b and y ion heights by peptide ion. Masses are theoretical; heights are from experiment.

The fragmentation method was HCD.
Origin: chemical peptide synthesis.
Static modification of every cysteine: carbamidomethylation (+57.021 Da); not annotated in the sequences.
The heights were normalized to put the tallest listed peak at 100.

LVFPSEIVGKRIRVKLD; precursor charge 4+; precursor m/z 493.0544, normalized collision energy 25
(134.045,1) <y1>
(213.160,13) <b2>
(504.979,2) <y13^3>
(537.330,52) <y14^3>
(586.353,100) <y15^3>
(619.375,3) <y16^3>
(648.927,1) <y11^2>
(713.449,2) <y12^2>
(756.965,10) <y13^2>
(805.491,10) <y14^2>

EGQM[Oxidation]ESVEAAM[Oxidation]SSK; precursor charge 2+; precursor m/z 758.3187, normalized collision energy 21
(147.113,6) <y1>
(234.145,9) <y2>
(315.130,12) <b3>
(321.177,32) <y3>
(462.165,13) <b4>
(468.212,32) <y4>
(539.249,39) <y5>
(591.208,14) <b5>
(601.257,18) <y11^2>
(610.286,56) <y6>
(665.287,21) <y12^2>
(678.240,5) <b6>
(693.797,6) <y13^2>
(739.329,100) <y7>
(777.308,12) <b7>
(838.398,36) <y8>
(906.351,8) <b8>
(925.430,66) <y9>
(977.388,5) <b9>
(1048.425,5) <b10>
(1054.472,31) <y10>
(1195.461,4) <b11>
(1201.508,16) <y11>
(1282.493,1) <b12>

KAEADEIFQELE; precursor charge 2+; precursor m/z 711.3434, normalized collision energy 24
(148.060,29) <y1>
(200.139,1) <b2>
(261.145,51) <y2>
(329.182,4) <b3>
(390.187,12) <y3>
(400.219,4) <b4>
(452.724,9) <b8^2>
(515.246,6) <b5>
(516.753,26) <b9^2>
(518.246,16) <y4>
(581.275,100) <b10^2>
(637.817,22) <b11^2>
(644.289,9) <b6>
(665.314,13) <y5>
(757.373,51) <b7>
(778.398,2) <y6>
(904.441,34) <b8>
(1032.500,31) <b9>
(1161.542,87) <b10>
(1274.626,9) <b11>